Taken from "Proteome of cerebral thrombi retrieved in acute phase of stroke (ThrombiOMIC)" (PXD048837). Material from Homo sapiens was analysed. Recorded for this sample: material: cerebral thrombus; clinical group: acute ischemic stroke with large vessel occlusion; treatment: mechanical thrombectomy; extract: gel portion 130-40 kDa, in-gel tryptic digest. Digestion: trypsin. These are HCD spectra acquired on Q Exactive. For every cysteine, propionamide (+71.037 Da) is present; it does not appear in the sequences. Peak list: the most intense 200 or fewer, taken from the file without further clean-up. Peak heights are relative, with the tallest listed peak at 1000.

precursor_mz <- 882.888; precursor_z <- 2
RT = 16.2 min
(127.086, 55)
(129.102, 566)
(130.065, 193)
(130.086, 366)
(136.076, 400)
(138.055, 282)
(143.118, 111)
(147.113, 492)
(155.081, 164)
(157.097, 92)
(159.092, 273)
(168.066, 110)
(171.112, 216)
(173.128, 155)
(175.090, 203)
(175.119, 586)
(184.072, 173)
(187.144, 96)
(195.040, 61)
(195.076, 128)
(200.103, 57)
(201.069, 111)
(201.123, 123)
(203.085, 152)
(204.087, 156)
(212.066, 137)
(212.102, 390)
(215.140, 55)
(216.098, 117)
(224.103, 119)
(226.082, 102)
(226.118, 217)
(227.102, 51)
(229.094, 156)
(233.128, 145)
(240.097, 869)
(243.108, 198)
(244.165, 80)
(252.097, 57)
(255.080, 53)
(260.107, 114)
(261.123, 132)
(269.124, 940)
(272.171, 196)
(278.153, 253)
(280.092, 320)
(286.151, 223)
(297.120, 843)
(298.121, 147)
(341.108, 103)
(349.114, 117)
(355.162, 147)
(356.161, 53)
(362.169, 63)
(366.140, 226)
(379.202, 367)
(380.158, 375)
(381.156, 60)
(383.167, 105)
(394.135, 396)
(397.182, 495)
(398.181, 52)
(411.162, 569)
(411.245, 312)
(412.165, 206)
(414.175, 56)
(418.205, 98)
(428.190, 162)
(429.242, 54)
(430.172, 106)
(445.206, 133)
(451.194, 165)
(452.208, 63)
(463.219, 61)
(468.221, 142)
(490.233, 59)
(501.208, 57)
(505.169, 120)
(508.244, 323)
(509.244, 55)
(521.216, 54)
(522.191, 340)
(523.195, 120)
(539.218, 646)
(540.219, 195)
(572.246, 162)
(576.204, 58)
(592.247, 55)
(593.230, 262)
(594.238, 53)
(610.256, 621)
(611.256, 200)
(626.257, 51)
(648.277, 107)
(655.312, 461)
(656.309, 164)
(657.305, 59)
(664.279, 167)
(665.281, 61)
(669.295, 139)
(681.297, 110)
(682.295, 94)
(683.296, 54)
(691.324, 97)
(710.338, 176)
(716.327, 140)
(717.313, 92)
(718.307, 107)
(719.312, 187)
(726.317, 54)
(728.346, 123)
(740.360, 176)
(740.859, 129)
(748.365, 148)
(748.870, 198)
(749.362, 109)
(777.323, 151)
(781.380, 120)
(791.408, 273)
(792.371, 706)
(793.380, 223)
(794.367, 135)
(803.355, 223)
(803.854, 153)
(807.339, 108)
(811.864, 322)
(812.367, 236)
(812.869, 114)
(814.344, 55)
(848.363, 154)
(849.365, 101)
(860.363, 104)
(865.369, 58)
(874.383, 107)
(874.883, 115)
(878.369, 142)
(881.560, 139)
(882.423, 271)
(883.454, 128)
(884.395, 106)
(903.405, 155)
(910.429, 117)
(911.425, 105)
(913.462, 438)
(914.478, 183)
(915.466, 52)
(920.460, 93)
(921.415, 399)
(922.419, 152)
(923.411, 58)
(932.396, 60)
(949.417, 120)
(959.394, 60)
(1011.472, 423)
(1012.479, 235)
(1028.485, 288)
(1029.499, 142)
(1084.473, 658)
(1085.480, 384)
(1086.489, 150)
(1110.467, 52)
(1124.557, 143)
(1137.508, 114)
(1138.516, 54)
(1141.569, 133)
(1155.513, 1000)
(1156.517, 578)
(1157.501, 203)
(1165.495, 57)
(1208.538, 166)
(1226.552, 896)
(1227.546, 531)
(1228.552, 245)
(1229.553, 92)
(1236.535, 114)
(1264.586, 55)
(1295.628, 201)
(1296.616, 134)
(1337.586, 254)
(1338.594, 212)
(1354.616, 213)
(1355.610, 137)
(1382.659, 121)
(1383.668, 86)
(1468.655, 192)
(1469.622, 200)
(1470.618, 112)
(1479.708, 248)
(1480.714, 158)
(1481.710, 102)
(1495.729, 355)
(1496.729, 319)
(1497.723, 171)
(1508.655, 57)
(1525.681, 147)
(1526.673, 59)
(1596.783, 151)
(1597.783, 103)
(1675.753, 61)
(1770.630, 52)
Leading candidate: [Formyl]-NPGNQAAYEHFETMK
Confidence: 80%
Alternatives: none
Precursor neutral mass: 1763.761 Da
Peak assignments:
127.086 int(PG-CO)
129.102 y1-H2O
130.086 y1-NH3
136.076 Imm-Y
147.113 y1
155.081 int(PG)
200.103 int(QA)
212.102 a2
240.097 b2
243.108 int(NQ)
261.123 y2-NH3
269.124 a3
278.153 y2
280.092 b3-NH3
297.120 b3
298.121 b3 iso1
379.202 y3
383.167 a4
394.135 b4-NH3
397.182 int(PGNQ)
411.162 b4
412.165 int(YEH-H2O)
414.175 int(EHF)
430.172 int(YEH)
452.208 y7-H2O^2
468.221 int(PGNQA)
490.233 y4-H2O
501.208 int(AYEH)
508.244 y4
509.244 y4 iso1
521.216 b5-H2O
522.191 b5-NH3
523.195 b5-NH3 iso1
539.218 b5
540.219 b5 iso1
592.247 b6-H2O
593.230 b6-NH3
594.238 b6-NH3 iso1
610.256 b6
611.256 b6 iso1
655.312 y5
656.309 y5 iso1
669.295 y11-NH3^2
681.297 b7
682.295 b7 iso1
683.296 b7 iso2
726.317 y12-NH3^2
792.371 y6
793.380 y6 iso1
803.355 y14-NH3^2
803.854 y14-NH3^2 iso1
811.864 y14^2
812.367 y14^2 iso1
812.869 y14^2 iso2
903.405 y7-H2O
921.415 y7
922.419 y7 iso1
1084.473 y8
1085.480 y8 iso1
1086.489 y8 iso2
1110.467 b10
1137.508 y9-H2O
1138.516 y9-H2O iso1
1155.513 y9
1156.517 y9 iso1
1208.538 y10-H2O
1226.552 y10
1227.546 y10 iso1
1228.552 y10 iso2
1229.553 y10 iso3
1337.586 y11-NH3
1338.594 y11-NH3 iso1
1354.616 y11
1355.610 y11 iso1
1468.655 y12
1469.622 b13-H2O
1470.618 b13-H2O iso1
1508.655 y13-NH3
1525.681 y13
1526.673 y13 iso1